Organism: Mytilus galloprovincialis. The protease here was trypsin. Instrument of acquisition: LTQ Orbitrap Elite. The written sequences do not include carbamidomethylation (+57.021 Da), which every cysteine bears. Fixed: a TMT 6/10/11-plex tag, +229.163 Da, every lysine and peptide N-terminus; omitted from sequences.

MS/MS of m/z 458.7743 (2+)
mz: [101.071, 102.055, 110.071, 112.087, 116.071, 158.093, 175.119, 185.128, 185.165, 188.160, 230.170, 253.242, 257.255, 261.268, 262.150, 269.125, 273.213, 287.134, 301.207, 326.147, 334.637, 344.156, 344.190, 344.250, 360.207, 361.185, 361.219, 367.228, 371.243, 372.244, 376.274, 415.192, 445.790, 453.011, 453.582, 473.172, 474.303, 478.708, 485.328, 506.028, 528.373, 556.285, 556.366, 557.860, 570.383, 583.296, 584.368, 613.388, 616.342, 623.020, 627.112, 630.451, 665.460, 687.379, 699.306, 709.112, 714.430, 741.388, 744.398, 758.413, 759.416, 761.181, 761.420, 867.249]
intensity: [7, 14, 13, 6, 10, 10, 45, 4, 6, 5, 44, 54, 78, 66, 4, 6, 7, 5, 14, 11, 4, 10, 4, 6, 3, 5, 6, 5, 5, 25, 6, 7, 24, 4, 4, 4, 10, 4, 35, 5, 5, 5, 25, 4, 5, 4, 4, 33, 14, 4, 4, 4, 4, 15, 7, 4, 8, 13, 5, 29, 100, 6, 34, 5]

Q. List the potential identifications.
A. AALAGER - 0.98

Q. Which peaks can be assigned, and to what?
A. y1 +R 175.119, y3 +GE 361.185, y6 +ALA 616.342, b1 +A 301.207, b2 +A 372.244, b3 +L 485.328, b4 +A 556.366, b5 +G 613.388, y1-17 158.093, y2-17 287.134, y3-17 344.156, y4-17 415.192, a1 273.213, a2 344.250, a4 528.373, immonium E 102.055, immonium R-17 112.087, intact tag 230.170

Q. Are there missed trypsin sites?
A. None were missed.